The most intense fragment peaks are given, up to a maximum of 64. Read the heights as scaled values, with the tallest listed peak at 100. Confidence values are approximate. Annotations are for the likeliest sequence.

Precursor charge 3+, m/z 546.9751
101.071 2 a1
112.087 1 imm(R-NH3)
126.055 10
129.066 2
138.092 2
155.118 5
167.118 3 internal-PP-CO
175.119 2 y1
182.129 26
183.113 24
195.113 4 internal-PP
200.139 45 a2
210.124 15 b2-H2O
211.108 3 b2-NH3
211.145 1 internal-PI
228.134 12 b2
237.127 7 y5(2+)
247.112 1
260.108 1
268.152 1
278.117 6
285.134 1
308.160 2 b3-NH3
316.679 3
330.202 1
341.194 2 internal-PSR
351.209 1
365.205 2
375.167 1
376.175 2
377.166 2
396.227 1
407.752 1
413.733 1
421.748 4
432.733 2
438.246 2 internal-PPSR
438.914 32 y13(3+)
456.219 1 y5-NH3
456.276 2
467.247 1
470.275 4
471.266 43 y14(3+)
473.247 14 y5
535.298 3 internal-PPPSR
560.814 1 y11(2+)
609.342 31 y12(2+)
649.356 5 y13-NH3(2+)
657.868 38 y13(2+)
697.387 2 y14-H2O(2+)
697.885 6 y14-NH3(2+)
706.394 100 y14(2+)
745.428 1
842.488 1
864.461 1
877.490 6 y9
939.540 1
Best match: QVPPPSRPPPIPGSGR
Certainty: probable, 90%
Close rivals: none
PTMs: none
Chemical formula: C73H119N23O20
Calculated monoisotopic mass: 1637.9002 Da
Error: +2.0 ppm
Species: Marchantia polymorpha
Measured neutral mass: 1637.903 Da
Stretches of unproven order: Q1-V2, S6-R7, P8-I11, P12-G15

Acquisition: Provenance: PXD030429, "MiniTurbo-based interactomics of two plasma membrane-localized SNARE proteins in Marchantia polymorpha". Species of origin: Marchantia polymorpha. Digested with trypsin. Mass spectrometer Q Exactive, fragmentation HCD.